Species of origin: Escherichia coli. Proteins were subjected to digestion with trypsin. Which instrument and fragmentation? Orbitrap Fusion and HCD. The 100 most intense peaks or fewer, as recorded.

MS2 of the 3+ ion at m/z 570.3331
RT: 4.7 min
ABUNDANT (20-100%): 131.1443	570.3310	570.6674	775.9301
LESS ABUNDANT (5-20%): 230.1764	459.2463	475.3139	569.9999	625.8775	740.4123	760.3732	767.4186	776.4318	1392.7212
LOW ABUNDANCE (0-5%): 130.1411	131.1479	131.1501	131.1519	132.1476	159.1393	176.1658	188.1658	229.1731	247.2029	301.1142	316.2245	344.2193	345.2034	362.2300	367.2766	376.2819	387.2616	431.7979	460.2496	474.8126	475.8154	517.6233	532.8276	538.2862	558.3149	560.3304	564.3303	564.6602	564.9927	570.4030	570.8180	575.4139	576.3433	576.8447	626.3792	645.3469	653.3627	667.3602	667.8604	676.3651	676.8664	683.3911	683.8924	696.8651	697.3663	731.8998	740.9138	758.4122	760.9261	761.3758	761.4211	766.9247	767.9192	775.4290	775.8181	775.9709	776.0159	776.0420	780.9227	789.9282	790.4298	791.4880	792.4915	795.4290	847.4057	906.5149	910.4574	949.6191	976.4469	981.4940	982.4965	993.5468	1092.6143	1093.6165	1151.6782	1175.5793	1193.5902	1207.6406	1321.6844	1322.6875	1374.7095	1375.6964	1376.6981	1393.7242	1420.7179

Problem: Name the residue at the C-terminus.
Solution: K, lysine.

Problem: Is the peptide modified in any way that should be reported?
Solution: Yes, the peptide has a TMT 6/10/11-plex tag on the N-terminus, a TMT 6/10/11-plex tag on K8 and a TMT 6/10/11-plex tag on K9.

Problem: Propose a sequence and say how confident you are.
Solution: (tmt)-NDVSDSEK(tmt)K(tmt)
Probability: 99%
Competing matches: -

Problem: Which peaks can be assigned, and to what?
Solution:
376.2819 → y1
367.2766 → y2++
431.7979 → y3++
949.6191 → y4
475.3139 → y4++
532.8276 → y5++
1151.6782 → y6
576.3433 → y6++
625.8775 → y7++
683.3911 → y8++
344.2193 → b1
459.2463 → b2
558.3149 → b3
645.3469 → b4
760.3732 → b5
847.4057 → b6
976.4469 → b7
667.3602 → b8++
316.2245 → a1
564.3303 → p-H2O+++
570.3310 → p+++
130.1411 → reporter
131.1443 → reporter
131.1479 → reporter
131.1501 → reporter
131.1519 → reporter
460.2496 → b2 iso1
475.8154 → y4++ iso1
564.6602 → p-H2O+++ iso1
564.9927 → p-H2O+++ iso2
570.6674 → p+++ iso1
576.8447 → y6++ iso1
626.3792 → y7++ iso1
667.8604 → b8++ iso1
683.8924 → y8++ iso1
761.3758 → b5 iso1

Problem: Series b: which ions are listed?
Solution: b1, b2, b3, b4, b5, b6, b7 and b8.

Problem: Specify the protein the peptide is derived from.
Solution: DNA protection during starvation protein (dps, P0ABT3), residues 19 to 27.

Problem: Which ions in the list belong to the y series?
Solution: y1, y2, y3, y4, y5, y6, y7 and y8.

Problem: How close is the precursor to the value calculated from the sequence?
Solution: Error +9.5 ppm vs. calculated m/z 570.3277.